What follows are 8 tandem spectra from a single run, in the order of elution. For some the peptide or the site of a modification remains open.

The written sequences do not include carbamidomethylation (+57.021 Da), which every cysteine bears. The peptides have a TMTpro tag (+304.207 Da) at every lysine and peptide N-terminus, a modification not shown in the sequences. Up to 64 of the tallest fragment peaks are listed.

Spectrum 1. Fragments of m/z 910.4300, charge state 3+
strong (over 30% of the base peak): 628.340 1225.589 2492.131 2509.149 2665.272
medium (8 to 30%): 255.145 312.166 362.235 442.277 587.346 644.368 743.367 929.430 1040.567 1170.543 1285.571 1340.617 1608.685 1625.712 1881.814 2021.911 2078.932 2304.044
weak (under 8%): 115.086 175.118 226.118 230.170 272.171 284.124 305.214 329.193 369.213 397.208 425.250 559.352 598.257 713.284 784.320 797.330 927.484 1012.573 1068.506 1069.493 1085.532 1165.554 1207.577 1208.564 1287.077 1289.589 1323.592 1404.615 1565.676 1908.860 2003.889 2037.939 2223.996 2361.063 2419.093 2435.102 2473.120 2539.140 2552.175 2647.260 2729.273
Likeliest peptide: GPQGP[Oxidation]P[Oxidation]GLP[Oxidation]GDDGM[Oxidation]RGEDGEIGPR (confidence 75%)
Marked peaks: 175.118 y1+ +R; 272.171 y2+ +P; 329.193 y3+ +G; 442.277 y4+ +I; 628.340 y6+ +GE; 743.367 y7+ +D; 929.430 y9+ +GE; 1085.532 y10+ +R; 1289.589 y12+ +GM[Oxidation]; 1404.615 y13+ +D; 362.235 b1+ +G; 587.346 b3+ +PQ; 644.368 b4+ +G; 927.484 b7+ +P[Oxidation]P[Oxidation]G; 1040.567 b8+ +L; 255.145 y2-NH3+; 312.166 y3-NH3+; 425.250 y4-NH3+; 1068.506 y10-NH3+; 1225.589 y12-CH4SO+; 1340.617 y13-CH4SO+; 1625.712 y16-CH4SO+; 1908.860 y19-CH4SO+; 2021.911 y20-CH4SO+; 2078.932 y21-CH4SO+; 2304.044 y23-CH4SO+; 2037.939 b18-CH4SO+; 2223.996 b20-CH4SO+; 559.352 a3+; 1012.573 a8+; 2729.273 prec+; 284.124 GP[Oxidation]P[Oxidation] internal; 397.208 P[Oxidation]P[Oxidation]GL internal; 305.214 whole tag

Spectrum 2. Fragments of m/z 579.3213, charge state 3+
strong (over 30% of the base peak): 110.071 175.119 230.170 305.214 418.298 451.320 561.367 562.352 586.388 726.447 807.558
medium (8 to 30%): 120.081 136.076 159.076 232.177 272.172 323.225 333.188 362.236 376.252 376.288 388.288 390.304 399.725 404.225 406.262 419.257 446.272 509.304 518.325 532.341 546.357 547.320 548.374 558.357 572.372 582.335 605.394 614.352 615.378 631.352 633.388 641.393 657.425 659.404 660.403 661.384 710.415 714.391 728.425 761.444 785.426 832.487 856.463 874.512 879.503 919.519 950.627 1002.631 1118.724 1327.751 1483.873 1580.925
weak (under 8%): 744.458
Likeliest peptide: IPAASAAAM[Oxidation]NLASAR with an M+1 precursor (confidence 99%)
Modifications: oxidation on M9
Share of listed intensity explained: 27%
Organism: Mus musculus
Residues whose order the peaks leave open: P2-A3, A6-M9, N10-L11, S13-A14
Marked peaks: 175.119 y1+ +R; 333.188 y3+ +SA; 404.225 y4+ +A; 631.352 y6+ +NL; 418.298 b1+ +I; 586.388 b3+ +PA; 657.425 b4+ +A; 744.458 b5+ +S; 714.391 y7-CH4SO+; 785.426 y8-CH4SO+; 856.463 y9-CH4SO+; 726.447 b5-H2O+; 390.304 a1+; 305.214 whole tag

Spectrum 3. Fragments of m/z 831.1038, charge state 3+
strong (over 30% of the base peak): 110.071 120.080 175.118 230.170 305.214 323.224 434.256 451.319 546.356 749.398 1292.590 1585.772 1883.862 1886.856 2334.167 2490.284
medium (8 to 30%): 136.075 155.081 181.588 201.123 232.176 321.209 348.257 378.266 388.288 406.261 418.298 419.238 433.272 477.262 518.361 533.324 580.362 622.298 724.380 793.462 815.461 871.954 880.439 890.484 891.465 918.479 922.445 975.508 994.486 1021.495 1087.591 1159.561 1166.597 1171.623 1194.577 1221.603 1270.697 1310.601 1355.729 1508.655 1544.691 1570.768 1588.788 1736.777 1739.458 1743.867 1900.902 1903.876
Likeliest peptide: EVTDMNLNVINEGGIDK plus a sodium ion in place of a proton (+21.982 Da), site not determined (confidence 90%)
Organism: Mus musculus
Marked peaks: 451.319 y1+ +K; 815.461 y5+; 1171.623 y8+ +INE; 1270.697 y9+ +V; 871.954 y13++; 434.256 b1+ +E; 533.324 b2+ +V; 749.398 b4+ +TD; 880.439 b5+ +M; 994.486 b6+ +N; 1221.603 b8+ +LN; 406.261 a1+; 305.214 whole tag

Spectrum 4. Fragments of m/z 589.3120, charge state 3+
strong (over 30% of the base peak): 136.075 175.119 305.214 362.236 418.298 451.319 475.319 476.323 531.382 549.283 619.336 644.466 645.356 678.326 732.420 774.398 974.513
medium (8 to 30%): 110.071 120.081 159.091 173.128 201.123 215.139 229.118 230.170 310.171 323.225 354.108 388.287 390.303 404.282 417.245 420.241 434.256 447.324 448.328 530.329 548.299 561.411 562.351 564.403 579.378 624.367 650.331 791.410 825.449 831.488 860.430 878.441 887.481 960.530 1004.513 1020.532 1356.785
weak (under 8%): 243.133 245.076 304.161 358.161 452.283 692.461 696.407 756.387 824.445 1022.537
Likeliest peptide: EDEISLEDLIER with an M+1 precursor (confidence 99%)
Modifications: only the fixed ones
Share of listed intensity explained: 34%
Organism: Mus musculus
Residues whose order the peaks leave open: none
Marked peaks: 175.119 y1+ +R; 304.161 y2+ +E; 417.245 y3+ +I; 530.329 y4+ +L; 645.356 y5+ +D; 774.398 y6+ +E; 887.481 y7+ +L; 974.513 y8+ +S; 434.256 b1+ +E; 549.283 b2+ +D; 678.326 b3+ +E; 791.410 b4+ +I; 878.441 b5+ +S; 756.387 y6-H2O+; 860.430 b5-H2O+; 650.331 a3+; 358.161 DEI internal; 305.214 whole tag

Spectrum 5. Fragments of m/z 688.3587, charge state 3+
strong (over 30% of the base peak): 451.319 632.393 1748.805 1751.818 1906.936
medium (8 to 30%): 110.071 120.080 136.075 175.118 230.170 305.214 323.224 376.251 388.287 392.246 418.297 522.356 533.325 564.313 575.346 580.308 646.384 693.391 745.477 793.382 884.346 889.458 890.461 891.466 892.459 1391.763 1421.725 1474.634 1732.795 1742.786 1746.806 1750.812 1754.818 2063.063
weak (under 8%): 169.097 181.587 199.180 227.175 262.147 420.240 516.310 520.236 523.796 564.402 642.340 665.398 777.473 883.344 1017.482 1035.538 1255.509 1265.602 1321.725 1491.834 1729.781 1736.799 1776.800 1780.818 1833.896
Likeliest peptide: SYSPYDMLESIK, carrying a sodium ion in place of a proton (+21.982 Da) at an undetermined site (confidence 40%)
Marked peaks: 451.319 y1+ +K; 564.402 y2+ +I; 523.796 y6++; 1421.725 y9+ +PYD; 392.246 b1+ +S; 642.340 b3+ +YS; 1017.482 b6+ +PYD; 2063.063 prec+; 136.075 Imm-Y; 305.214 whole tag

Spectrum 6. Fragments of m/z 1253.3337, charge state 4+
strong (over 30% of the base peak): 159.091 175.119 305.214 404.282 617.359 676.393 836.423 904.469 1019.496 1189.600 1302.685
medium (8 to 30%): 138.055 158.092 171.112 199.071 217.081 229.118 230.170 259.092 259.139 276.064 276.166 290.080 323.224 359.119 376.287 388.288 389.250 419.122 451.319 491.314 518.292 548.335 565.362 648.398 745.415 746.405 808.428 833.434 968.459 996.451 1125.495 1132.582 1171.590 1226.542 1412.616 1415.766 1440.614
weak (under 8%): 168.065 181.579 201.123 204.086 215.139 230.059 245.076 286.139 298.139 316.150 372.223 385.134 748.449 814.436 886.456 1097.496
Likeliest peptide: VSGQCCEEWVCDEDSIKDSLDDQDDLLGLDASEVELTR with an M+1 precursor (confidence 98%)
Modifications: only the fixed ones
Share of listed intensity explained: 86%
Organism: Mus musculus
Residues whose order the peaks leave open: E8-W9, V10-D25
Marked peaks: 175.119 y1+ +R; 276.166 y2+ +T; 389.250 y3+ +L; 518.292 y4+ +E; 617.359 y5+ +V; 746.405 y6+ +E; 833.434 y7+ +S; 904.469 y8+ +A; 1019.496 y9+ +D; 1132.582 y10+ +L; 1189.600 y11+ +G; 1302.685 y12+ +L; 1415.766 y13+ +L; 404.282 b1+ +V; 491.314 b2+ +S; 548.335 b3+ +G; 676.393 b4+ +Q; 836.423 b5+ +C; 996.451 b6+ +C; 1125.495 b7+ +E; 1440.614 b9+ +EW; 158.092 y1-NH3+; 259.139 y2-NH3+; 372.223 y3-NH3+; 886.456 y8-H2O+; 1171.590 y11-H2O+; 376.287 a1+; 648.398 a4+; 808.428 a5+; 968.459 a6+; 1097.496 a7+; 1412.616 a9+; 171.112 LG internal; 199.071 SE-H2O internal; 201.123 SI internal; 215.139 LT internal; 217.081 SE internal; 229.118 LD internal; 245.076 DE internal; 259.092 EE internal; 276.064 CD internal; 286.139 GLD internal; 290.080 CE internal; 298.139 DSI-H2O internal; 316.150 DSI internal; 359.119 DDQ internal; 419.122 CEE internal; 748.449 DSIK internal; 159.091 Imm-W; 305.214 whole tag

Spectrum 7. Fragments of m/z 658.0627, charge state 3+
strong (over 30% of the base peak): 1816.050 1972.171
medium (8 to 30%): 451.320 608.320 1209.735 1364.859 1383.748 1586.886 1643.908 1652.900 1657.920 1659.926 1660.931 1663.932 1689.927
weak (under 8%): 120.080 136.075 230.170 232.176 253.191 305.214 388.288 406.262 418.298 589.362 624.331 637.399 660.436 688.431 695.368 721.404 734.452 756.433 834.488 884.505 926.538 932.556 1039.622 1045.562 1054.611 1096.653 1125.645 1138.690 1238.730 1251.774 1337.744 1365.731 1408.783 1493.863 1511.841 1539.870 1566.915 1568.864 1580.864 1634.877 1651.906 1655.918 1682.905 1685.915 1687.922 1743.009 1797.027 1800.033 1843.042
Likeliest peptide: unidentified

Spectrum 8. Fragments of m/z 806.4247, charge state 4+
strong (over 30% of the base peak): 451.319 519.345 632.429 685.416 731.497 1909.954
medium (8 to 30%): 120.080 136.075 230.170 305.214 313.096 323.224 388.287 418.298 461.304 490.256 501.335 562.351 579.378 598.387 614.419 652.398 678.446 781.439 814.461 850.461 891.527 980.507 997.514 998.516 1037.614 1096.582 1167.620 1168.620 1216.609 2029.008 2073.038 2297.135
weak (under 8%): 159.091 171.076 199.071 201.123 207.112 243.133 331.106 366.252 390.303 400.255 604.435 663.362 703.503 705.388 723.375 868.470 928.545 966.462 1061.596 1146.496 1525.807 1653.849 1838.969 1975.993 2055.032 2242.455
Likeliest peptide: LTLVCSTAPGPLELDLTGDLESFK + a calcium ion in place of two protons (+37.947 Da) (site open) (confidence 90%)
Organism: Mus musculus
Marked peaks: 451.319 y1+ +K; 598.387 y2+ +F; 685.416 y3+ +S; 814.461 y4+ +E; 1975.993 y15+; 2073.038 y16+ +P; 418.298 b1+ +L; 519.345 b2+ +T; 632.429 b3+ +L; 731.497 b4+ +V; 891.527 b5+ +C; 1909.954 b15+; 2055.032 y16-H2O+; 501.335 b2-H2O+; 614.419 b3-H2O+; 1061.596 b7-H2O+; 390.303 a1+; 604.435 a3+; 703.503 a4+; 243.133 LE internal; 120.080 Imm-F; 305.214 whole tag

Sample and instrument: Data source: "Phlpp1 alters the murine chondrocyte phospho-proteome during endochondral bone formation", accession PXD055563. The sample was taken from Mus musculus. The sample: material: chondrocytes; extract: total protein (unenriched); fraction: 09. The digestion used trypsin. The data come from Orbitrap Fusion Lumos.